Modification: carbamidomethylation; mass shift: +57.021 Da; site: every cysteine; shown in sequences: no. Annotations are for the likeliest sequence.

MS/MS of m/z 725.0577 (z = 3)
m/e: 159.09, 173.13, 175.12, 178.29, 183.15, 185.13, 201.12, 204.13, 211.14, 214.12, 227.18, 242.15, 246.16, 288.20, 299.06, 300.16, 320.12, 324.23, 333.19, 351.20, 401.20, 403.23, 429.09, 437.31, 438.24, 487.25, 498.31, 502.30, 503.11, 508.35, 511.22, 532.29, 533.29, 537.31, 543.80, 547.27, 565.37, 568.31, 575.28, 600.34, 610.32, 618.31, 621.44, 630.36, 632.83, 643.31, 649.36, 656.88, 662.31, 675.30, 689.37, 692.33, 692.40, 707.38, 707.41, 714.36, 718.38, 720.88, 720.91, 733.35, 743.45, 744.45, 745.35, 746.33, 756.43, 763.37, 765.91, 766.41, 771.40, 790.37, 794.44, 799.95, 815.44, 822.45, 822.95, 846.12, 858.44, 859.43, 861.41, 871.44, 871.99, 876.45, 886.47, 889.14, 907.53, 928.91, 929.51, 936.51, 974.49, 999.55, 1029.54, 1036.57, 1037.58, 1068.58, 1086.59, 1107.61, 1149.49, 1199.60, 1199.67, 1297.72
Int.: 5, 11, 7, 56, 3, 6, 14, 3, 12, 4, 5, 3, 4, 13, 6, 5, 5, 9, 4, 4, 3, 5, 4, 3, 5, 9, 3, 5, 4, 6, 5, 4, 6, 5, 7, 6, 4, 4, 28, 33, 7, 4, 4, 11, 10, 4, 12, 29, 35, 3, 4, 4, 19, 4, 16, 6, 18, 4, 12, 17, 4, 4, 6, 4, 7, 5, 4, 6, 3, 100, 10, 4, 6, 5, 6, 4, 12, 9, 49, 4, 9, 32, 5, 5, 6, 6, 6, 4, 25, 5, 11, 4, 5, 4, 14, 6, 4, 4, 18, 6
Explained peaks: 175.12 y1 | 288.20 y2 | 403.23 y3 | 575.28 y5 | 662.31 y6 | 733.35 y7 | 790.37 y8 | 861.41 y9 | 974.49 y10 | 1297.72 y13 | 649.36 y13^2 | 201.12 b2 | 692.33 b6 | 763.37 b7 | 876.45 b8 | 1086.59 b10 | 1199.67 b11 | 675.30 b6-NH3 | 745.35 b7-H2O | 746.33 b7-NH3 | 858.44 b8-H2O | 859.43 b8-NH3 | 1068.58 b10-H2O | 173.13 a2 | 183.15 internal IP-CO | 185.13 internal AI | 211.14 internal IP | 214.12 internal NV | 227.18 internal LI | 242.15 internal IAG | 324.23 internal IPL | 437.31 internal IPLI | 508.35 internal PLIIA | 565.37 internal PLIIAG
Peptide: TVYDNVAIPLIIAGASGDDIR
Certainty: almost certain
PTMs: none | Formula: C96H157N25O32 | Calculated mass: 2172.1426 Da | Mass error: +4.0 ppm | Explained intensity: 49% | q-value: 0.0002 | Source protein: Cell division ATP-binding protein FtsE (ftsE, P0A9R9) | Organism: Escherichia coli | Measured neutral mass: 2172.151 Da

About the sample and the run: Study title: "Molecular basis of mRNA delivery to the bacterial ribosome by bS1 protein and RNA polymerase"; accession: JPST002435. The specimen is from Escherichia coli. Sample conditions: fraction: peptide SEC fraction 8. The peptides result from digestion with trypsin. Instrument used: Orbitrap Fusion Lumos. Fragmentation used: HCD.